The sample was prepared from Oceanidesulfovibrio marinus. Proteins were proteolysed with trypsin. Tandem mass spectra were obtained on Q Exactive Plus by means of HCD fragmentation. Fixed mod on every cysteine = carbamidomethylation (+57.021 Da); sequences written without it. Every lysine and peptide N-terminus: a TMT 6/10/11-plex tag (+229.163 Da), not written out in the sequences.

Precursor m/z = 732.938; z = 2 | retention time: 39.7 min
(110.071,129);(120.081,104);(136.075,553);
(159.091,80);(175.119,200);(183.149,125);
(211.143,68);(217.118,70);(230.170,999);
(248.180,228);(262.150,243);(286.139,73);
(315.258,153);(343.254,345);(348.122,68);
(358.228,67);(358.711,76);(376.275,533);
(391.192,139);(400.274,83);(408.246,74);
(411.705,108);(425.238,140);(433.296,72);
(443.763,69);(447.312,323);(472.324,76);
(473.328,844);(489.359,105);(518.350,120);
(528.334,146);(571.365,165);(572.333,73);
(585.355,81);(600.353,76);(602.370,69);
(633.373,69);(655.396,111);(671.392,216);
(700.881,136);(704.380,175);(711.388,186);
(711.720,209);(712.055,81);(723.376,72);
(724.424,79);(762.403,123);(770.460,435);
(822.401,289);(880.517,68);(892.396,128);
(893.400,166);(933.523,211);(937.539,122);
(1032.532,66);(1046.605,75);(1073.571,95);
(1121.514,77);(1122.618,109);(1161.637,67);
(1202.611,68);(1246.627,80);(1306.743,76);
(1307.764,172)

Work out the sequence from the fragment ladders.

At charge 2+, a precursor m/z of 732.938 gives a neutral mass of 1463.861 Da.

y ladder from the C-terminus, baseline water + proton = 19.018:
y1 376.275: +357.257 = K(+229.16)
y2 489.359: +113.084 = L/I
y(n) 880.517: +391.158 = a gap (residues unknown)
y(n) 937.539: +57.022 = G
y(n) 1122.618: +185.079 = a gap that fits A + N, or G + Q (order open)
Between the last y ion and the whole peptide (MH+): 342.25 = L/I with the terminal +229.16

b ions in order from the N-terminus, measured from a proton (1.007):
b1 343.254: +342.247 = L/I with the terminal +229.16
b2 400.274: +57.020 = G
b3 528.334: +128.060 = Q
b4 585.355: +57.021 = G

Reading, N- to C-terminus: LGQG[391.158]LK (unresolved stretches are given as masses). L is written for L/I.

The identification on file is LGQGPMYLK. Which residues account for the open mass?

391.158: PMY, 391.157 by calculation
Total: 1463.858 Da calculated, 1463.861 Da from the precursor.

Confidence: high, 99%
Ions assigned: 136.075 = Y immonium, 230.170 = intact tag, 315.258 = a1, 343.254 = b1, 376.275 = y1, 400.274 = b2, 489.359 = y2, 528.334 = b3, 585.355 = b4, 724.424 = prec-NH3 2+, 880.517 = y5, 937.539 = y6, 1122.618 = y8
Likely co-fragmented peptide: QIEAVYLDEM(+15.99)CEPK, 3+, precursor 733.71. Ions: 473.328 = y2, 600.353 = b3, 602.370 = y3, 671.392 = b4, 762.403 = y4, 770.460 = b5, 933.523 = b6, 1046.605 = b7, 1161.637 = b8